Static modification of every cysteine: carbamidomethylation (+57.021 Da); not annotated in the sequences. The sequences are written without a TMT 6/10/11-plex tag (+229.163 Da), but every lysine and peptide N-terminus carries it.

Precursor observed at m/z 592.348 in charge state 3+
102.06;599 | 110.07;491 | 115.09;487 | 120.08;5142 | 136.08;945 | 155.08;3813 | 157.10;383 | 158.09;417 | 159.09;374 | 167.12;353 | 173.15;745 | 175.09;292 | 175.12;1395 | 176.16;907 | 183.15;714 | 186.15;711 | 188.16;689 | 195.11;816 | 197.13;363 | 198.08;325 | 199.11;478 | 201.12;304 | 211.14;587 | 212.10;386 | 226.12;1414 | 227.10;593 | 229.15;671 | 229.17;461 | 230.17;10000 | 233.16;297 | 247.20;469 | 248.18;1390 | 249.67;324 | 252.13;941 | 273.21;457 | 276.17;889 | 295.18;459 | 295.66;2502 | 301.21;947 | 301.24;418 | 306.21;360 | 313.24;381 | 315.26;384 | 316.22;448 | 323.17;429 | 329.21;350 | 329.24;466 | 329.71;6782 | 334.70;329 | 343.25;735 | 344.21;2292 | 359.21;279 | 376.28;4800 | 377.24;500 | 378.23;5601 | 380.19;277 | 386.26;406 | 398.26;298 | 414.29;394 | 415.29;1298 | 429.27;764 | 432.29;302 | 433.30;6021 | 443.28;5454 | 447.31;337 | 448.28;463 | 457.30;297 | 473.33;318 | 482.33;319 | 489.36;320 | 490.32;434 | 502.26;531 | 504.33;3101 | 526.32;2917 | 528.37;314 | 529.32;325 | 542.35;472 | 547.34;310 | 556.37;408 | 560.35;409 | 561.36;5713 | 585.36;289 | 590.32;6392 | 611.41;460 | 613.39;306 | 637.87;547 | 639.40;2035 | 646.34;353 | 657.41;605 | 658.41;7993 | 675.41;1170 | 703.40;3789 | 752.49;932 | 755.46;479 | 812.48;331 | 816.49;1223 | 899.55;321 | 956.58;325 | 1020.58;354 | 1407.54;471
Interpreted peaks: 120.08 is Imm-F | 155.08 is int. GP | 167.12 is int. PP-CO | 195.11 is int. PP | 226.12 is int. PGA | 230.17 is whole tag | 252.13 is int. GPP | 316.22 is a1 | 323.17 is int. PPGA | 329.71 is y5 2+ | 344.21 is b1 | 376.28 is y1 | 378.23 is y6 2+ | 380.19 is int. PPGAG | 415.29 is a2 | 433.30 is y2 | 443.28 is b2 | 504.33 is y3 | 526.32 is b3-CH4SO | 561.36 is y4 | 590.32 is b3 | 639.40 is b4-CH4SO | 658.41 is y5 | 675.41 is a4 | 703.40 is b4 | 752.49 is b5-CH4SO | 755.46 is y6 | 812.48 is y7 | 816.49 is b5 | 899.55 is b6-CH4SO | 956.58 is b7-CH4SO | 1020.58 is b7
Call: NVM[+15.9949]ILFGPPGAGK
Match probability: 0.99
Mods: oxidation on M3 | Calculated monoisotopic mass: 1774.0217 Da | Matched intensity: 72% | Backbone bonds with an ion: 12 of 12 | Source protein: Adenylate kinase active site lid domain-containing protein (EHUX00137_LOCUS35088, A0A7S3TA83) | Location: 81-93 | Organism: Emiliania huxleyi | Neutral mass: 1774.022 Da | Residues the ladder does not order: none

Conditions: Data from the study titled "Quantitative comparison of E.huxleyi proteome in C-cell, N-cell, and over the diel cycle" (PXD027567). Sample source (organism): Emiliania huxleyi. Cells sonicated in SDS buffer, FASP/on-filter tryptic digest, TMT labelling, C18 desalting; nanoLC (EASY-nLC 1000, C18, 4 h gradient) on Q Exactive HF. Digest: trypsin. The fragmentation method was HCD, and the measurements were made on Q Exactive HF.